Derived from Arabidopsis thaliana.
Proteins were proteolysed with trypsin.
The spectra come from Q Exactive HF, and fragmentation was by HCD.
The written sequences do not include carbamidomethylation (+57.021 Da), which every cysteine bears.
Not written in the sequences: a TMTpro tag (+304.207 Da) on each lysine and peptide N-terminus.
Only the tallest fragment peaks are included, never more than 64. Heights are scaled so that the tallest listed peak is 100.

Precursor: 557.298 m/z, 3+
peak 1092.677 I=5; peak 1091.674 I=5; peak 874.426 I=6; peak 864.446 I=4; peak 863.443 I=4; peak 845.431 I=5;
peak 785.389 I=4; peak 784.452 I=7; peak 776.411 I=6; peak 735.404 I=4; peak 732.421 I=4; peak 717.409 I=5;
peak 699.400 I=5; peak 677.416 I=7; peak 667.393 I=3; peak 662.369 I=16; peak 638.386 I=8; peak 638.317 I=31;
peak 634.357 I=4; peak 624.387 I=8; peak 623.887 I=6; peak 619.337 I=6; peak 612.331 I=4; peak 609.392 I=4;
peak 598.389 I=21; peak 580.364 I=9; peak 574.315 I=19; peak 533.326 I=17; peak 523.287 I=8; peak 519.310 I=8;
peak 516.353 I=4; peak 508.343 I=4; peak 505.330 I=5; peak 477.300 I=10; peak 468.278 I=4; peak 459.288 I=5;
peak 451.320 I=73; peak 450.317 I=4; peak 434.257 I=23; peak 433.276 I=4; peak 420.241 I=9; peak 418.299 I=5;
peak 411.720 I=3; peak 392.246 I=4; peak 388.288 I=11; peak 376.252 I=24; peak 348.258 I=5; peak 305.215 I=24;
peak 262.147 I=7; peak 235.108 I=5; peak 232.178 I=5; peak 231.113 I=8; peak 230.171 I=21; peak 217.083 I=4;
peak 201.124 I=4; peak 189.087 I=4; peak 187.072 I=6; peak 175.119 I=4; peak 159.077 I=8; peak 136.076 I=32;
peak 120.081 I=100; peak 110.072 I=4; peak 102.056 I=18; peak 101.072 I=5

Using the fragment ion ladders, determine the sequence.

The precursor ion at m/z 557.298 carries charge 3+, so its neutral mass is 1668.872 Da.

Here is the y series, read from the C-terminus and starting from water plus a proton (19.018):
y1 451.320: +432.302 = K(+304.21)
y2 598.389: +147.069 = F
y ion 784.452: +186.063 = possibly W, or A + D, or E + G (order not shown)
Step from the final y ion to the whole peptide (MH+): 885.43 = a stretch of undetermined residues

From a start of one proton (1.007), the b ions read from the N-terminal end:
b1 376.252: +375.245 = A with the terminal +304.21
b2 523.287: +147.035 = M(+15.99)
b3 638.317: +115.030 = D
b4 785.389: +147.072 = F

Joining the ladders at b 785.389 and y 784.452: 101.05 = T

Together the steps give AM[+15.9949]DFT<gap 186.063>FK, with each open stretch written as its mass.

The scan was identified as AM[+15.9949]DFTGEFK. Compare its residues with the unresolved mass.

The gap of 186.063 is GE, calculated 186.064.
Its calculated mass is 1668.868 Da, and the precursor gives 1668.872.

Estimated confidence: 99%
Annotation:
Imm-F 120.08
y1 451.32
b3 638.32
cleaved tag 305.22
b1 376.25
y2 598.39
b3-64 574.32
Imm-E 102.06
b2 523.29
int. TG 159.08
y4 784.45
int. GE 187.07
b2-64 459.29
a1 348.26
b4 785.39